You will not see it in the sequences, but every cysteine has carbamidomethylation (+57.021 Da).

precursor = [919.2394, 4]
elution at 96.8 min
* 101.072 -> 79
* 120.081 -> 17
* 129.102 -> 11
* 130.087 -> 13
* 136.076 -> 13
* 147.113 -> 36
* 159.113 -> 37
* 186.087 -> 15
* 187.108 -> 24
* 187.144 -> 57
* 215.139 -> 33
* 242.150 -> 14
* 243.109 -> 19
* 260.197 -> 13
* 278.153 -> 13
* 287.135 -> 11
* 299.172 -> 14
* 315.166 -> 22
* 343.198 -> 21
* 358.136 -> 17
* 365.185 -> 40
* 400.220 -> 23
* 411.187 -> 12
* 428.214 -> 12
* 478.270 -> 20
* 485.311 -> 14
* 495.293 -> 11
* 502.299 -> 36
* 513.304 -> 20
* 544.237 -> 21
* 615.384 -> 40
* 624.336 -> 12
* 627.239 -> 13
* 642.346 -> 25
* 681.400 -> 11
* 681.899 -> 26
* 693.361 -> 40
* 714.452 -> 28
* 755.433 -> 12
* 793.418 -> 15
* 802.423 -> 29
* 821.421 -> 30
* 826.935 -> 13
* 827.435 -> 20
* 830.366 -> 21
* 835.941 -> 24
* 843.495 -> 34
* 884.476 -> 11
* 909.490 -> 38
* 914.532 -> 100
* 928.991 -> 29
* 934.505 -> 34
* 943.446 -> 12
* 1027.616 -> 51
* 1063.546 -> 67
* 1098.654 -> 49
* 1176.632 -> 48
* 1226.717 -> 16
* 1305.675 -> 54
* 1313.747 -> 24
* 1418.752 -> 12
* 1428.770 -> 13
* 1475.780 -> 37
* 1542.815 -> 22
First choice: SELVQ(deam)SSRSEVTELRRVLQGLEIELQSQLSMK, 0.65 / SELVQSSRSEVTELRRVLQGLEIELQSQLSMK via the M+1 peak, 0.15 / SELVQSSRSEVTELRRVLQ(deam)GLEIELQSQLSMK, 0.05
Source protein: Keratin, type I cytoskeletal 16 (KRT16, P08779)
Location: 323-354
Taxon: Homo sapiens
Precursor neutral mass: 3672.928 Da
Fragment annotation, taking the likeliest candidate:
ion	m/z
y1+	147.113
y2+	278.153
y3+	365.185
y4+	478.270
y6+	693.361
y7+	821.421
y8+	934.505
y9+	1063.546
y10+	1176.632
y11+	1305.675
y12+	1418.752
y13+	1475.780
y14++	802.423
y1-H2O+	129.102
y1-NH3+	130.087
y14-H2O++	793.418
int. LQG	299.172
int. QGLE	428.214
Imm-Q	101.072

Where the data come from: Sample: Homo sapiens. Sample conditions: material: saliva; clinical group: healthy; fraction: 2. These are HCD spectra.